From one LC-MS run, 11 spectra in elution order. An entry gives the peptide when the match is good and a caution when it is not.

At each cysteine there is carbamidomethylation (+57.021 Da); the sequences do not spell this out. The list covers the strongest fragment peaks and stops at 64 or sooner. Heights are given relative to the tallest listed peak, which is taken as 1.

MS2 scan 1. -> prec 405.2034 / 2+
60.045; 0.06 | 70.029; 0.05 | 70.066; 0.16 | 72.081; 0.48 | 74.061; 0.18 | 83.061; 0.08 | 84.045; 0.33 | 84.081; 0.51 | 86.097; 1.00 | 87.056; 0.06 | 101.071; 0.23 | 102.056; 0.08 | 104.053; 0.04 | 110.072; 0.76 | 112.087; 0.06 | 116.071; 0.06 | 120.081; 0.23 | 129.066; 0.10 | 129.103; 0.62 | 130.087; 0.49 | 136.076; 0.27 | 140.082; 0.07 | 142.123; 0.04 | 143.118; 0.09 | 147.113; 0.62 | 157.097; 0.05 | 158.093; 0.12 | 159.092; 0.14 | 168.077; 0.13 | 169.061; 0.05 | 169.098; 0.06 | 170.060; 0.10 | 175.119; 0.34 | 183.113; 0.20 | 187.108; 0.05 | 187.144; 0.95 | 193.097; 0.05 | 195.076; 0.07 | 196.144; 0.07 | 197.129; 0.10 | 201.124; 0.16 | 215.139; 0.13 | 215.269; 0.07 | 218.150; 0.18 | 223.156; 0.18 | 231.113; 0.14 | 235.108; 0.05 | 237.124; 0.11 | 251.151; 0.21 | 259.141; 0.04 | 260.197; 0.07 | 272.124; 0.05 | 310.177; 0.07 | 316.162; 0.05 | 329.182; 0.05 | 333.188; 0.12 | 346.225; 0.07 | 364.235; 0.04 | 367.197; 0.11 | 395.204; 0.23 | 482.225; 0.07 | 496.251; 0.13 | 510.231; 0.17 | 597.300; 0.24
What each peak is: 147.113 y1 +K, 310.177 y2 +Y, 367.197 y3 +G, 482.225 y4 +D, 129.103 y1-H2O, 130.087 y1-NH3, 102.056 a1, 201.124 a2, 72.081 Imm-V, 84.045 Imm-E-H2O, 84.081 Imm-K-NH3, 136.076 Imm-Y
Proposed peptide: EVVDGYK [possible]

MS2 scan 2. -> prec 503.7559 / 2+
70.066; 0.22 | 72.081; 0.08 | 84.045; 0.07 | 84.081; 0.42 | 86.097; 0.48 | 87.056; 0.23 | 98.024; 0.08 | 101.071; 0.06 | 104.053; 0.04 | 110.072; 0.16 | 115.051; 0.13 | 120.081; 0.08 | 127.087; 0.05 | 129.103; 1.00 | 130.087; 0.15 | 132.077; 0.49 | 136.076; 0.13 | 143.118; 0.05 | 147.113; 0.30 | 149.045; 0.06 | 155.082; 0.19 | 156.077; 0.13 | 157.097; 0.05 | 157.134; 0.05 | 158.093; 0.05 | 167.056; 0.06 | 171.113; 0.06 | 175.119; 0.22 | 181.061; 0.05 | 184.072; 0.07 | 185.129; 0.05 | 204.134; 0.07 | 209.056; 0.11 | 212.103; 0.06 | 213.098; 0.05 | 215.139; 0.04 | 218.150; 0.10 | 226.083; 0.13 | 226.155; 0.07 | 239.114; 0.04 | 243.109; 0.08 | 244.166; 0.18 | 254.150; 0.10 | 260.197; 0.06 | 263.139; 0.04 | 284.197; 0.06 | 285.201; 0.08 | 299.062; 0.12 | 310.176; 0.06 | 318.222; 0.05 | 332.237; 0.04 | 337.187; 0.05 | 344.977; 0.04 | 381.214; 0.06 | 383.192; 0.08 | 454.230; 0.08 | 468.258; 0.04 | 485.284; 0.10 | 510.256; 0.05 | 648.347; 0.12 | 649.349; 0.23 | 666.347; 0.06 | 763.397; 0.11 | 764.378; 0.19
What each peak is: no assignments
Proposed peptide: unknown

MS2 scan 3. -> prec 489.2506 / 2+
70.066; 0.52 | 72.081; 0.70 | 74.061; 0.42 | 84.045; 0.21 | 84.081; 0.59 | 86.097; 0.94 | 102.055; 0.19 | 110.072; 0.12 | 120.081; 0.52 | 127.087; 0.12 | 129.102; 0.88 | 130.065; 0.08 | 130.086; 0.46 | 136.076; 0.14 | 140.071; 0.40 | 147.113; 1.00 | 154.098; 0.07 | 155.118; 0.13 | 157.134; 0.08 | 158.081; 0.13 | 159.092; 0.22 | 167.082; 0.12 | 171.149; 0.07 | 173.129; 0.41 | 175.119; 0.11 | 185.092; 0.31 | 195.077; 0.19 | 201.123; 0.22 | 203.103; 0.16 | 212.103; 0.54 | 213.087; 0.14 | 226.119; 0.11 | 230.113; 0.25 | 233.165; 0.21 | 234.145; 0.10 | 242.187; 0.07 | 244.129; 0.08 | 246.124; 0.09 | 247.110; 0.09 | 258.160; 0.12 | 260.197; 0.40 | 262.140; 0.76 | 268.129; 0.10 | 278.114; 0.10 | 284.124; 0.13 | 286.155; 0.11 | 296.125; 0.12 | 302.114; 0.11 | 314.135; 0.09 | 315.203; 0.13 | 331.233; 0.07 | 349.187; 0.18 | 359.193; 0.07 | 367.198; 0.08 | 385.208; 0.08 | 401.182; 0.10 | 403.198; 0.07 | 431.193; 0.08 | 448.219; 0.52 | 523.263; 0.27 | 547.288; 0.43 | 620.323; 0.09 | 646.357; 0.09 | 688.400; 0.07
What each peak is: 147.113 y1 +K, 262.140 y2 +D, 448.219 y3 +W, 547.288 y4 +V, 646.357 y5 +V, 129.102 y1-H2O, 130.086 y1-NH3, 244.129 y2-H2O, 431.193 y3-NH3, 213.087 b2-H2O, 314.135 b3-H2O, 102.055 a1, 203.103 a2, 401.182 int. VWD, 72.081 Imm-V, 74.061 Imm-T, 84.045 Imm-E-H2O, 84.081 Imm-K-NH3, 159.092 Imm-W
Proposed peptide: ETTVVWDK [probable]

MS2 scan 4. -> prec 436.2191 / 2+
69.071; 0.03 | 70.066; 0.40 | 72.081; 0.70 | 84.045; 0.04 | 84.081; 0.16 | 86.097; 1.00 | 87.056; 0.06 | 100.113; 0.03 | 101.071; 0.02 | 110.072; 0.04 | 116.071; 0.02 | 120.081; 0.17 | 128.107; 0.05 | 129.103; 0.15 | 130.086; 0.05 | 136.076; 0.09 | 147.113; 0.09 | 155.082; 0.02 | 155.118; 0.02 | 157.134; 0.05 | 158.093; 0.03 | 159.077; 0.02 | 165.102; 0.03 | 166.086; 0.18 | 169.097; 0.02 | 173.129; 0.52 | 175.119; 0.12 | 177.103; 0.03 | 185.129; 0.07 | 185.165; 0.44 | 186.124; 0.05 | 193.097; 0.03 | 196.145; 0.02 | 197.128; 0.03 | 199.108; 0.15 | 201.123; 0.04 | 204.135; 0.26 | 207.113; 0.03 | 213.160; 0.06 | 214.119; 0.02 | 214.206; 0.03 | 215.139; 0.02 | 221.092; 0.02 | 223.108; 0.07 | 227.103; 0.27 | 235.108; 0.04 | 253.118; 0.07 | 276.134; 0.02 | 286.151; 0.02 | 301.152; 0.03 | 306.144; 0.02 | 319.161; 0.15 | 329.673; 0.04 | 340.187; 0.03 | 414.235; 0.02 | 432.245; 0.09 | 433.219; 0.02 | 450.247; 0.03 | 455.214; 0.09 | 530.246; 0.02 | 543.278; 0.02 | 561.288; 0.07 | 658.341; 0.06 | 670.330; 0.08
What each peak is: no assignments
Proposed peptide: no peptide assigned

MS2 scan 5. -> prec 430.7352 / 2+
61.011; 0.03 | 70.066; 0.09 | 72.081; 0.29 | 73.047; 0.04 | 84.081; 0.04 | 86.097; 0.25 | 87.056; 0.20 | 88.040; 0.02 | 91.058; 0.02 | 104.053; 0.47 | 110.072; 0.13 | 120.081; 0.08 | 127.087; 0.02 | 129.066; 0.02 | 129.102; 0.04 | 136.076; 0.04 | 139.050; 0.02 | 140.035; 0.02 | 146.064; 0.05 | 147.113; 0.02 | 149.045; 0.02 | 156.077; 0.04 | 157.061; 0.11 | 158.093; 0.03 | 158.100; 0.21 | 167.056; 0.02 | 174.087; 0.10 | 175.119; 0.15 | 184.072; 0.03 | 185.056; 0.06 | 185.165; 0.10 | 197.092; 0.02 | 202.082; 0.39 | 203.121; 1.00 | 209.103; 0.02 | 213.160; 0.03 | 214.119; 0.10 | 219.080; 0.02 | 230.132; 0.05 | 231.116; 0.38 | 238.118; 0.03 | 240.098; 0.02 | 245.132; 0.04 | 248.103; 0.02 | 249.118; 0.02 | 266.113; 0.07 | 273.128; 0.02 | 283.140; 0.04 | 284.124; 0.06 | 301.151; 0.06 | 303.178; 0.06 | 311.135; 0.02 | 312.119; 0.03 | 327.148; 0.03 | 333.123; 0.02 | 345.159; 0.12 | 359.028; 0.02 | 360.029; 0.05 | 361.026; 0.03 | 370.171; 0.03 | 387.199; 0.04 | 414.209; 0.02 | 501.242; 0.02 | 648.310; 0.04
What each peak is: no assignments
Proposed peptide: no reliable match

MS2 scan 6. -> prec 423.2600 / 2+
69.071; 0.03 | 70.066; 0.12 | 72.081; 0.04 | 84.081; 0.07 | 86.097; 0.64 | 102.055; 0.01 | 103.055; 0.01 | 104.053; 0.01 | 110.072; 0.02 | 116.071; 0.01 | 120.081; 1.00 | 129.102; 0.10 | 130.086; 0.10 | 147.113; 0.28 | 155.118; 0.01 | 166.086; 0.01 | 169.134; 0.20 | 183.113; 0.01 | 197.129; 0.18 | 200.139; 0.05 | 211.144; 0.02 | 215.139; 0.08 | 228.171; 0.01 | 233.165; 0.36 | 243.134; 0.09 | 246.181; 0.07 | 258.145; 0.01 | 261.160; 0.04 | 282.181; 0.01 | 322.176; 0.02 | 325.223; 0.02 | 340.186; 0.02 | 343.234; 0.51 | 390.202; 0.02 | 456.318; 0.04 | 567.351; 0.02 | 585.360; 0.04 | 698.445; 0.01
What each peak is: 147.113 y1 +K, 390.202 y3 +EN, 215.139 b2 +IT, 343.234 b3 +K, 456.318 b4 +I, 585.360 b5 +E, 129.102 y1-H2O, 130.086 y1-NH3, 197.129 b2-H2O, 325.223 b3-H2O, 567.351 b5-H2O, 243.134 int. IE, 84.081 Imm-K-NH3, 86.097 Imm-L/I, 102.055 Imm-E
Proposed peptide: ITKIENK [possible] / LTKIENK [unlikely]
I/L variants: identical fragment masses.

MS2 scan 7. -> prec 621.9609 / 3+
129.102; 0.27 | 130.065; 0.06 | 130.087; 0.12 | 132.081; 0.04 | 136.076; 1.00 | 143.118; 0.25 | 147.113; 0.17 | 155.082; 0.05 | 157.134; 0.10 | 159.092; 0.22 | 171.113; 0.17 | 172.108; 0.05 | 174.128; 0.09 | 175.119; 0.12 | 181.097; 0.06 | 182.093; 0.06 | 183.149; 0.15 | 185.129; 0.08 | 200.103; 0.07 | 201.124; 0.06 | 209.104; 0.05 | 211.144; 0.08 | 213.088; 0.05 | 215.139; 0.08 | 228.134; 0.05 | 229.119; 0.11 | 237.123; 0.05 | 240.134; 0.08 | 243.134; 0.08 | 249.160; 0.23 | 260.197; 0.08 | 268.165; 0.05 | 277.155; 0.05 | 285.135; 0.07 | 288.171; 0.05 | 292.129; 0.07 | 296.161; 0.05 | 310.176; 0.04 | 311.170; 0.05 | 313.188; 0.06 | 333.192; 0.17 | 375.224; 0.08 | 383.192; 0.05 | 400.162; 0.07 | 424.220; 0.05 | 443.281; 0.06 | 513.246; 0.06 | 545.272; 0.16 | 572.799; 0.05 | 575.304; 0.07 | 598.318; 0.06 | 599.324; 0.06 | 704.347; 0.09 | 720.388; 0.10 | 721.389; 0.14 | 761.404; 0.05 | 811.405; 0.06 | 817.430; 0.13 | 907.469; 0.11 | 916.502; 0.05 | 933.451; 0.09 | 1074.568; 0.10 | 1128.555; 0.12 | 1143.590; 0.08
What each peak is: 147.113 y1 +K, 260.197 y2 +L, 375.224 y3 +D, 285.135 b2 +HF, 400.162 b3 +D, 513.246 b4 +L, 129.102 y1-H2O, 130.087 y1-NH3, 136.076 Imm-Y
Proposed peptide: HFDLNGQSYTYYDLK [possible]

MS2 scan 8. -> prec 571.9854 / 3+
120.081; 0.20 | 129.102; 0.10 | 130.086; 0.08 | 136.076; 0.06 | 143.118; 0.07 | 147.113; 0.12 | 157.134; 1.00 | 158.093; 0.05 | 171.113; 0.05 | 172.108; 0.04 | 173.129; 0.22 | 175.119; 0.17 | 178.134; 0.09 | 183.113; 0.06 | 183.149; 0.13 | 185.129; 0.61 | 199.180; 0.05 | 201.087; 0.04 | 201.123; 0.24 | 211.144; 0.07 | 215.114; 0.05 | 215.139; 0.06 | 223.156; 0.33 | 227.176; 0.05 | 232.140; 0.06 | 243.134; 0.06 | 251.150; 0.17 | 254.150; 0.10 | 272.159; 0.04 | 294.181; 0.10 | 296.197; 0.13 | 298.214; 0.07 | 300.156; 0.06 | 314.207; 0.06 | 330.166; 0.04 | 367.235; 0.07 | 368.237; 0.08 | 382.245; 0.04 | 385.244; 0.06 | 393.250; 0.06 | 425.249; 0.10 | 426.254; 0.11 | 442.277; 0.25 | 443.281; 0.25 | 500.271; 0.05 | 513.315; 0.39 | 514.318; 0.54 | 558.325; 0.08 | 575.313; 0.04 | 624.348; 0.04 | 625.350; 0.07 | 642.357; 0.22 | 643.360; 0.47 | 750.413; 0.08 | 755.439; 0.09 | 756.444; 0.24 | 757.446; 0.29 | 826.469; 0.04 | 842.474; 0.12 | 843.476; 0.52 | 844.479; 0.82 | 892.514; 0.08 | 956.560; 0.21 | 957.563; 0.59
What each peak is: no assignments
Proposed peptide: not identified

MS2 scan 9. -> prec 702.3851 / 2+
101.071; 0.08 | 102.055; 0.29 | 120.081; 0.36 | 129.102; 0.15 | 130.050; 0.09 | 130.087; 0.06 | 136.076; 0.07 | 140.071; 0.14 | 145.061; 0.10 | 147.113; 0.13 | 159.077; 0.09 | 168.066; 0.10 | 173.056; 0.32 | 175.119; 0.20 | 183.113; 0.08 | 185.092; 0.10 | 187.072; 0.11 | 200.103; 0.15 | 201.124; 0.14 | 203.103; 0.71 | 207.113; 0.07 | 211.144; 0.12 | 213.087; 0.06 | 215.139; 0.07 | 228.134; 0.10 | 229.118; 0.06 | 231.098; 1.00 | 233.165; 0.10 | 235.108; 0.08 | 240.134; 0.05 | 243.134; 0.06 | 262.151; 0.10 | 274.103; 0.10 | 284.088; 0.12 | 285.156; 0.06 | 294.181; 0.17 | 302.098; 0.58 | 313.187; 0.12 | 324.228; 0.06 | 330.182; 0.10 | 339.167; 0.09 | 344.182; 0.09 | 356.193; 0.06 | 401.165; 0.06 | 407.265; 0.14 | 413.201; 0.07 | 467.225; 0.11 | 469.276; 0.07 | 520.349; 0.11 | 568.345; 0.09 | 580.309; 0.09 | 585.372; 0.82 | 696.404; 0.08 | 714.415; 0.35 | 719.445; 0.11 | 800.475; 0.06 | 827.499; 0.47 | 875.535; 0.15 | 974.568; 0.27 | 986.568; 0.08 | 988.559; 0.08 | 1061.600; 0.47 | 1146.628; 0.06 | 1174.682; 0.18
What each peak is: 147.113 y1 +K, 294.181 y2 +F, 407.265 y3 +L, 520.349 y4 +L, 719.445 y6 +AQ, 875.535 y8 +GV, 173.056 b2 +DG, 302.098 b3 +E, 401.165 b4 +V, 129.102 y1-H2O, 130.087 y1-NH3, 986.568 y9-NH3, 284.088 b3-H2O, 145.061 a2, 274.103 a3, 228.134 int. GVA, 285.156 int. VQG, 313.187 int. AQL, 356.193 int. QGVA, 101.071 Imm-Q, 102.055 Imm-E, 120.081 Imm-F
Proposed peptide: DGEVQGVAQLLFK [probable]

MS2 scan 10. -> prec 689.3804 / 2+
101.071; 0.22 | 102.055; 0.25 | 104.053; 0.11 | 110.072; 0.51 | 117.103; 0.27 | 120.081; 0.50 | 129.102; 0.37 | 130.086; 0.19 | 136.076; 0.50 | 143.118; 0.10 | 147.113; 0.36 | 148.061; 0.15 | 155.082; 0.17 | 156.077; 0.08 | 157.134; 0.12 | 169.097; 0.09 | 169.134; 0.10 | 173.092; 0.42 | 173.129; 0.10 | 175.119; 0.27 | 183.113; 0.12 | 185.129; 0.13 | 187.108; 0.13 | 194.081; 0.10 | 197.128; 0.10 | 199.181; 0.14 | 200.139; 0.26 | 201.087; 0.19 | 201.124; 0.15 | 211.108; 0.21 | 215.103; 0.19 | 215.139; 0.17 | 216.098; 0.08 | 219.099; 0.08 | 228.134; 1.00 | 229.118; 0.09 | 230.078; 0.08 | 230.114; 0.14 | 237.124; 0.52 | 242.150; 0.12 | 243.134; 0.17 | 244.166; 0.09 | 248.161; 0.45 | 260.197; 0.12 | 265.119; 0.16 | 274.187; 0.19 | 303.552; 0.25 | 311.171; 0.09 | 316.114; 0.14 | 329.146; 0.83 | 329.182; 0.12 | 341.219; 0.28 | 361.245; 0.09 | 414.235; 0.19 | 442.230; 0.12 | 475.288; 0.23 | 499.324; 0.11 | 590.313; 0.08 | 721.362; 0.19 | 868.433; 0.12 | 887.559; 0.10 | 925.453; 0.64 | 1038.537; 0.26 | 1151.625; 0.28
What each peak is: no assignments
Proposed peptide: no peptide assigned
Several fragments fit a peptide of similar m/z: VQLIGFGNFEVR, 2+, precursor 689.88. Ions: 175.119 y1, 228.134 b2, 274.187 y2, 341.219 b3, 721.362 y6, 868.433 y7, 925.453 y8, 1038.537 y9, 1151.625 y10

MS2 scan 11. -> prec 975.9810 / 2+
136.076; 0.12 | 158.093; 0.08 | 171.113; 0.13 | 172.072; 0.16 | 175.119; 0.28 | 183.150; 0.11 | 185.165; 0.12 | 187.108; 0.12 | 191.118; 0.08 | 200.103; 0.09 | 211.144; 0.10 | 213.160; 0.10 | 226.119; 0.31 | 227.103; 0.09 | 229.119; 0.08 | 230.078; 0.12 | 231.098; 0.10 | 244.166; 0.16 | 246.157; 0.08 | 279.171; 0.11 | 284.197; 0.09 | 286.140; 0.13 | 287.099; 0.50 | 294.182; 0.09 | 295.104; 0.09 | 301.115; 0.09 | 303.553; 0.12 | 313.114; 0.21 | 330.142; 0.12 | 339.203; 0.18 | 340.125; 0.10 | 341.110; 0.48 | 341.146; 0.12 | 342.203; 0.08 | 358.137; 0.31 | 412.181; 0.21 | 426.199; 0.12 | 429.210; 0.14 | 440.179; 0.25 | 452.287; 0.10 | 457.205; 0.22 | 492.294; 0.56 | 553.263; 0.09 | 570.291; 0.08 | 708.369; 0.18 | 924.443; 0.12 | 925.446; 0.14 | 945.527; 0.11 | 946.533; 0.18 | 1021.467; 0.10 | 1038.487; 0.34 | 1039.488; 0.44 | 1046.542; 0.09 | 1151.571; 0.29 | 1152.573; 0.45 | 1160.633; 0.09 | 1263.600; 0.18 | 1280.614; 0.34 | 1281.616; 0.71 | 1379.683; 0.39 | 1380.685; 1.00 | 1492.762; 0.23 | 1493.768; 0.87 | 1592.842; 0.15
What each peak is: no assignments
Proposed peptide: not identified

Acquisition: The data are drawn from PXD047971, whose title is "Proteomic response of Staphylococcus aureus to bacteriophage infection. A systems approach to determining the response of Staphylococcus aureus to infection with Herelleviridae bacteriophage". The sample derives from Staphylococcus aureus. The study asks how a phage-resistant clinical Staphylococcus aureus strain of sequence type 239 responds to infection with a Herelleviridae phage. Exponential cultures were either infected with phage vB_SauM-515A1 at MOI 10 or left uninfected for 30 min, in three biological replicates, and analysed by proteomics alongside transcriptomics. Recorded for this sample: strain: SA191REV (sequence type 239); material: cells; medium: LB. For digestion, trypsin was used. The spectra were recorded on Q Exactive HF.